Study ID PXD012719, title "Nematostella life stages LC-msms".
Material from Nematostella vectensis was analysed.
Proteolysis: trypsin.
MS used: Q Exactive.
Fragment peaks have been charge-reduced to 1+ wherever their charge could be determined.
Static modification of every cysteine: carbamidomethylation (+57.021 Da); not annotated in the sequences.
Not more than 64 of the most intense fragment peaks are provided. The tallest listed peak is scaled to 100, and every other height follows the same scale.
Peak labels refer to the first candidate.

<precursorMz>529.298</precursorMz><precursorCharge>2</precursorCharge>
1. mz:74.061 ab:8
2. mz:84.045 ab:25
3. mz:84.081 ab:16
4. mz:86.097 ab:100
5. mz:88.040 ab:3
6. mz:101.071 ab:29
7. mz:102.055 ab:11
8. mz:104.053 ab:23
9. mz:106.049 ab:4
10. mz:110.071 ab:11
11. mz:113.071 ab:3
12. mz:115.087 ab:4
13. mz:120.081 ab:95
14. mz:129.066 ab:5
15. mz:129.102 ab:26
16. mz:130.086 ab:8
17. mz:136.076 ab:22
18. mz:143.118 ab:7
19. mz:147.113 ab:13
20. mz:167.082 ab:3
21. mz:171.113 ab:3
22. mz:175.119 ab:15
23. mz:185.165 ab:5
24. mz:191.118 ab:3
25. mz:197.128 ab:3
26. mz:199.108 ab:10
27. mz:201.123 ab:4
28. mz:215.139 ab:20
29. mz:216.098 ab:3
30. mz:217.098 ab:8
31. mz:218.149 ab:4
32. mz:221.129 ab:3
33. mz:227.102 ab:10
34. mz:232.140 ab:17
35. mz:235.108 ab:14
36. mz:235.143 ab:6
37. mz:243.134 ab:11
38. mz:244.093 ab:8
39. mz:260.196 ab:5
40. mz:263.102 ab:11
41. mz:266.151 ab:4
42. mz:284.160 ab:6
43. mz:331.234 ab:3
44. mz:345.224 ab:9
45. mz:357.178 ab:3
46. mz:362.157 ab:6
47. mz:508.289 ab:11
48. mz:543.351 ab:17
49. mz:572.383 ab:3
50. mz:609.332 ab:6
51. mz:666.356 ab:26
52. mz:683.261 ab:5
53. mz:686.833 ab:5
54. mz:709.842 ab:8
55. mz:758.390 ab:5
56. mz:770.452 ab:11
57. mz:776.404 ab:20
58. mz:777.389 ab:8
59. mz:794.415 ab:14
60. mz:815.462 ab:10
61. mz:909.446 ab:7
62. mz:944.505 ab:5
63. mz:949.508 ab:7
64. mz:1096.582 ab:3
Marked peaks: 84.05 (Imm-E-H2O); 84.08 (Imm-K-NH3); 86.10 (Imm-L/I); 101.07 (Imm-Q); 102.06 (Imm-E); 129.10 (y1-H2O); 130.09 (y1-NH3); 147.11 (y1); 201.12 (y2-NH3); 215.14 (a2); 218.15 (y2); 243.13 (b2); 331.23 (y3); 357.18 (b3); 572.38 (y5); 815.46 (y7); 944.51 (y8)
Best match: IENELQIAK [99%]
Calculated monoisotopic mass: 1056.5815 Da
Bonds covered: 7 of 8
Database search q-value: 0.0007
Protein's organism: Nematostella vectensis
Precursor neutral mass: 1056.581 Da
Stretches of unproven order: L5-Q6